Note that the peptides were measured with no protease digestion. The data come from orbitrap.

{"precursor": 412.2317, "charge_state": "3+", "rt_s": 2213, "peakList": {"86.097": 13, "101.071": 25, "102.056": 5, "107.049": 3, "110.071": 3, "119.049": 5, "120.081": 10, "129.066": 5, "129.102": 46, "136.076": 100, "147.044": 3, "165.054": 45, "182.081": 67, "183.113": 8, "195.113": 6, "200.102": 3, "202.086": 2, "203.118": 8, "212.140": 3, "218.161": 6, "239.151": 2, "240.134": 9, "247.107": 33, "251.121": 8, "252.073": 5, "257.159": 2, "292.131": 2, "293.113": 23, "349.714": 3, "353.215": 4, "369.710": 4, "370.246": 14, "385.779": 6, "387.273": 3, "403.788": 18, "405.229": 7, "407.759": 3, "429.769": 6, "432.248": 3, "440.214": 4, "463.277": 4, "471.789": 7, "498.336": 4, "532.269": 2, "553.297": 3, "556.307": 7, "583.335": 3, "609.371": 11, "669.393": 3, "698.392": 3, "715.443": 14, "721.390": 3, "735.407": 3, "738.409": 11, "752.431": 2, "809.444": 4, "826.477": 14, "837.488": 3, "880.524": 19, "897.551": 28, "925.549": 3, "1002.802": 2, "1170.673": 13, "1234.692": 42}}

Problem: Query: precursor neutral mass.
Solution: Neutral mass = 3 × (m/z − 1.00728) = 1233.673 Da.

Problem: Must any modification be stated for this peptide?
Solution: No modification to report.

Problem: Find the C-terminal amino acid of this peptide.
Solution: Y, that is, tyrosine.

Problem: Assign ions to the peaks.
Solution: y1 (182.081), b2 (257.159), b3 (370.246), b4 (498.336), b6^2 (349.714), b7 (826.477), b8 (925.549), b8^2 (463.277), y2-18 (292.131), y2-17 (293.113), b2-18 (239.151), b2-17 (240.134), b2-18^2 (120.081), b3-17 (353.215), b5-18 (609.371), b7-17 (809.444), b7-17^2 (405.229), a8 (897.551), internal AQ (200.102), immonium L/I (86.097), immonium Q (101.071), immonium E (102.056), immonium Y (136.076)

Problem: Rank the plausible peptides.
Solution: KQLKEAQVQY
Estimated confidence: almost certain

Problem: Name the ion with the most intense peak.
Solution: At m/z 136.076: immonium Y, corresponding to the immonium ion of tyrosine.

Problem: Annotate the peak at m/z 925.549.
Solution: The signal at m/z 925.549 corresponds to b8, namely the first 8 residues (KQLKEAQV), charge 1+.

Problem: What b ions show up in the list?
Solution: b2, b3, b4, b6, b7 and b8.